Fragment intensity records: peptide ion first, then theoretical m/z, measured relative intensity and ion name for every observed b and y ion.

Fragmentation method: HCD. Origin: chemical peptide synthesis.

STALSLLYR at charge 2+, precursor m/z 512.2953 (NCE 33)
* 651.382 -> 1000 <y5>
* 835.504 -> 610 <y7>
* 764.466 -> 460 <y6>
* 189.087 -> 250 <b2>
* 564.350 -> 240 <y4>
* 451.266 -> 210 <y3>
* 260.124 -> 190 <b3>
* 175.119 -> 140 <y1>
* 338.182 -> 140 <y2>
* 373.208 -> 30 <b4>
* 460.240 -> 10 <b5>

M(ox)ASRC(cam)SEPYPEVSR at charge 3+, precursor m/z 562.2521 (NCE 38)
* 587.315 -> 1000 <y5>
* 838.318 -> 310 <b7>
* 847.431 -> 220 <y7>
* 361.219 -> 170 <y3>
* 294.161 -> 160 <y5++>
* 490.262 -> 160 <y4>
* 175.119 -> 110 <y1>
* 750.378 -> 90 <y6>
* 219.080 -> 40 <b2>
* 419.663 -> 40 <b7++>
* 733.838 -> 40 <y12++>
* 262.151 -> 30 <y2>
* 468.189 -> 30 <b8++>
* 709.276 -> 30 <b6>
* 622.244 -> 20 <b5>
* 769.357 -> 20 <y13++>
* 1098.434 -> 20 <b9>
* 311.625 -> 10 <b5++>
* 355.141 -> 10 <b6++>
* 462.213 -> 10 <b4>

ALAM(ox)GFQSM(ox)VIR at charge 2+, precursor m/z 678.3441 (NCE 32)
* 953.487 -> 1000 <y8>
* 185.128 -> 670 <b2>
* 256.166 -> 560 <b3>
* 749.397 -> 520 <y6>
* 621.339 -> 470 <y5>
* 175.119 -> 300 <y1>
* 896.466 -> 220 <y7>
* 550.765 -> 190 <y9++>
* 288.203 -> 180 <y2>
* 1100.523 -> 160 <y9>
* 1171.560 -> 140 <y10>
* 387.271 -> 130 <y3>
* 586.284 -> 120 <y10++>
* 403.201 -> 110 <b4>
* 534.307 -> 100 <y4>
* 375.202 -> 30 <y6++>
* 460.222 -> 30 <b5>
* 607.291 -> 30 <b6>
* 448.737 -> 20 <y7++>
* 477.247 -> 10 <y8++>
* 735.349 -> 10 <b7>

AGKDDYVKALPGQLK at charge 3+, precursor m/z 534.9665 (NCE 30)
* 542.330 -> 1000 <y5>
* 726.451 -> 430 <y7>
* 749.346 -> 310 <b7>
* 474.743 -> 230 <b9++>
* 655.414 -> 210 <y6>
* 650.278 -> 200 <b6>
* 673.869 -> 190 <y12++>
* 531.285 -> 180 <b10++>
* 427.777 -> 170 <y8++>
* 271.668 -> 160 <y5++>
* 854.546 -> 130 <y8>
* 147.113 -> 120 <y1>
* 766.428 -> 120 <y14++>
* 487.215 -> 100 <b5>
* 558.842 -> 80 <y10++>
* 737.917 -> 80 <y13++>
* 260.197 -> 70 <y2>
* 372.188 -> 70 <b4>
* 672.351 -> 70 <b13++>
* 439.224 -> 60 <b8++>
* 877.441 -> 60 <b8>
* 616.356 -> 50 <y11++>
* 445.277 -> 40 <y4>
* 728.893 -> 40 <b14++>
* 1061.563 -> 40 <b10>
* 129.066 -> 30 <b2>
* 477.311 -> 30 <y9++>
* 948.479 -> 30 <b9>
* 257.161 -> 20 <b3>
* 328.211 -> 10 <y6++>

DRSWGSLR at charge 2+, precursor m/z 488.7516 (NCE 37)
* 431.238 -> 1000 <y7++>
* 175.119 -> 570 <y1>
* 705.368 -> 410 <y6>
* 432.257 -> 330 <y4>
* 689.300 -> 220 <b6>
* 618.336 -> 210 <y5>
* 272.135 -> 100 <b2>
* 602.268 -> 80 <b5>
* 802.384 -> 70 <b7>
* 288.203 -> 40 <y2>
* 375.235 -> 40 <y3>
* 359.167 -> 30 <b3>
* 545.247 -> 30 <b4>

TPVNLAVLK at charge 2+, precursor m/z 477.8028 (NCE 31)
* 427.279 -> 1000 <y8++>
* 657.429 -> 750 <y6>
* 756.498 -> 530 <y7>
* 147.113 -> 480 <y1>
* 260.197 -> 270 <y2>
* 199.108 -> 240 <b2>
* 853.551 -> 160 <y8>
* 596.340 -> 150 <b6>
* 430.302 -> 130 <y4>
* 543.386 -> 100 <y5>
* 359.265 -> 90 <y3>
* 298.176 -> 80 <b3>
* 695.409 -> 80 <b7>
* 412.219 -> 30 <b4>
* 525.303 -> 30 <b5>

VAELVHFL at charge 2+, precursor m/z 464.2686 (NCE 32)
* 416.229 -> 1000 <y3>
* 171.113 -> 620 <b2>
* 828.461 -> 420 <y7>
* 757.424 -> 330 <y6>
* 628.382 -> 200 <y5>
* 515.298 -> 180 <y4>
* 300.155 -> 120 <b3>
* 279.170 -> 110 <y2>
* 413.239 -> 80 <b4>
* 132.102 -> 50 <y1>
* 314.694 -> 20 <y5++>
* 649.367 -> 20 <b6>
* 512.308 -> 10 <b5>

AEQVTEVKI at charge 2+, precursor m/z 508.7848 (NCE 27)
* 589.356 -> 1000 <y5>
* 201.087 -> 930 <b2>
* 816.483 -> 920 <y7>
* 688.424 -> 810 <y6>
* 329.146 -> 780 <b3>
* 260.197 -> 690 <y2>
* 359.265 -> 340 <y3>
* 408.745 -> 230 <y7++>
* 488.308 -> 210 <y4>
* 428.214 -> 170 <b4>
* 132.102 -> 120 <y1>
* 757.373 -> 110 <b7>
* 658.304 -> 90 <b6>
* 295.181 -> 80 <y5++>
* 529.262 -> 60 <b5>
* 473.266 -> 50 <y8++>
* 945.525 -> 50 <y8>
* 443.237 -> 20 <b8++>
* 885.468 -> 10 <b8>